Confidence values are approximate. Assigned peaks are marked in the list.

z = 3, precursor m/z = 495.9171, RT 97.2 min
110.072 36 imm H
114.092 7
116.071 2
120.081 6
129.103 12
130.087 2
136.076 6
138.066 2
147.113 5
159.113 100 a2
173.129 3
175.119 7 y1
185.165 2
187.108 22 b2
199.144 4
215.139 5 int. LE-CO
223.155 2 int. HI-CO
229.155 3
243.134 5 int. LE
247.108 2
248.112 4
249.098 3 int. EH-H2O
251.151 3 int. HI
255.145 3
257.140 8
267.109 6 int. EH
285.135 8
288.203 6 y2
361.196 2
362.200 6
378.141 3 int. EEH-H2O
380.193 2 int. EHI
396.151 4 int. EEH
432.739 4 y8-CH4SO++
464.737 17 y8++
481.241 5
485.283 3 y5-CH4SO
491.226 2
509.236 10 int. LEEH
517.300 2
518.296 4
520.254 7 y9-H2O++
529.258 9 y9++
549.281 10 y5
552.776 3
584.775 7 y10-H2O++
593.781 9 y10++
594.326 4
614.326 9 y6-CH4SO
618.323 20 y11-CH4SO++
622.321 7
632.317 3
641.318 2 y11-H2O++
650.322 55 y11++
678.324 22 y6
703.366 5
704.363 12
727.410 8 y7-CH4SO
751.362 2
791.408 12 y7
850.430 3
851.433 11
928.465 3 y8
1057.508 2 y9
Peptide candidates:
* SVLEEHIEGGM[Oxidation]LR: 0.99
Molecular formula: C62H104N18O22S; Monoisotopic mass: 1484.7293 Da; Bond coverage: 9 of 12; Protein: RNA cytidine acetyltransferase (l(1)G0020, Q9W3C1); Species: Drosophila melanogaster; Neutral mass: 1484.729 Da

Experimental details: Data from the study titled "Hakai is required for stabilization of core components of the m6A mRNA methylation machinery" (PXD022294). The sample was sourced from Drosophila melanogaster. Sample conditions: strain: S2R+; material: cells; genotype: control knockdown (lacZ dsRNA). The protease used was trypsin. The peptide ions were fragmented by HCD; the mass spectrometer was Q Exactive Plus.